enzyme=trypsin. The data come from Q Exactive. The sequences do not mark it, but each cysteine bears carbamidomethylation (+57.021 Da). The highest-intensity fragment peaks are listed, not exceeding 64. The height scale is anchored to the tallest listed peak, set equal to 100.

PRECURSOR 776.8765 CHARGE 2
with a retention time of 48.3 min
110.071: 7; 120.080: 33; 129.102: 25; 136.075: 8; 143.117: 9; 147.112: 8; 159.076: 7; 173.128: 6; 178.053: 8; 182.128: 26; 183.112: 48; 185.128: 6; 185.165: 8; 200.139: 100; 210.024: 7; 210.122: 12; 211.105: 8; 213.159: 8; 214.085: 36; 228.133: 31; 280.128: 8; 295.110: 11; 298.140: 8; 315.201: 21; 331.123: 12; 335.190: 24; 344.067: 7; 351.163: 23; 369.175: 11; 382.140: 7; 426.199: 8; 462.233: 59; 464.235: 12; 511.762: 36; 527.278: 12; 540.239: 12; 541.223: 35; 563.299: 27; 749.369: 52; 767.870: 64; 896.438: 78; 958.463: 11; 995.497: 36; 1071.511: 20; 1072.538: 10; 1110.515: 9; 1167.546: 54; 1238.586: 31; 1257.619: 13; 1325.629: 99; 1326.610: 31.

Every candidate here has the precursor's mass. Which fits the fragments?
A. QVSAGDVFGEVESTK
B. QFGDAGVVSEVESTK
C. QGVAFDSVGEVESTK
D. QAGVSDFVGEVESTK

The answer is A.

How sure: very high, 99%
Fragment annotation:
ion	m/z
y1+	147.11
y3+	335.19
y4+	464.24
y5+	563.30
y7+	749.37
y8+	896.44
y9+	995.50
y10+	1110.52
y11+	1167.55
y12+	1238.59
y13+	1325.63
b2+	228.13
y1-H2O+	129.10
b2-H2O+	210.12
b2-NH3+	211.11
b3-NH3+	298.14
b4-NH3+	369.18
b5-NH3+	426.20
b6-H2O+	540.24
b6-NH3+	541.22
b11-H2O+	1071.51
a2+	200.14
prec-H2O++	767.87
internal SA	159.08
internal SAGD	331.12
imm. F	120.08